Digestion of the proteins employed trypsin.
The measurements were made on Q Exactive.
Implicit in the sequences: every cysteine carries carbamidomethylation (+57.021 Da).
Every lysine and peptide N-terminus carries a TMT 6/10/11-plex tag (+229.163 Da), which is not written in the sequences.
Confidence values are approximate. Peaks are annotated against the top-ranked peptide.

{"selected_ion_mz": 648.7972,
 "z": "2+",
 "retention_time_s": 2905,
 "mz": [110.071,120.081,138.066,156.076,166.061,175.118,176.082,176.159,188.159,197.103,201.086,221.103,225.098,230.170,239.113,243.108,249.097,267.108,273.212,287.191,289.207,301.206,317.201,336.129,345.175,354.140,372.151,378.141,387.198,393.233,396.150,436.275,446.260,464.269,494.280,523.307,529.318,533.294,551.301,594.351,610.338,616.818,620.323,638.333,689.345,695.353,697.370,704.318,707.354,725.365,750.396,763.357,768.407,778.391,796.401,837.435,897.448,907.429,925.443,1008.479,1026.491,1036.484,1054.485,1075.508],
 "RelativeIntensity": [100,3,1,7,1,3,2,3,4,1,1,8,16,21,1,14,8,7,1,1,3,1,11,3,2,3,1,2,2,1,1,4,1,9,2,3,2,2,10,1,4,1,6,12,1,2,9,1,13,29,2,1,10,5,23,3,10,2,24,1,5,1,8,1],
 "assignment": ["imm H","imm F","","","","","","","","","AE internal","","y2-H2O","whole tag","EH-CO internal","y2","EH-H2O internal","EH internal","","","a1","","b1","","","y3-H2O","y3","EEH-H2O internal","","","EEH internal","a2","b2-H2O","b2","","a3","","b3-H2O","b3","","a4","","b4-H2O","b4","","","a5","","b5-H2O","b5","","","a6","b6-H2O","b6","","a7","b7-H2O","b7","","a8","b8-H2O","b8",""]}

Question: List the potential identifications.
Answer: SFSSSAEEHS, 99%

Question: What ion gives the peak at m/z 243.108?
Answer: m/z 243.108 = y2; the last 2 residues (HS), charge 1+.

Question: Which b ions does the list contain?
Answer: b1, b2, b3, b4, b5, b6, b7 and b8.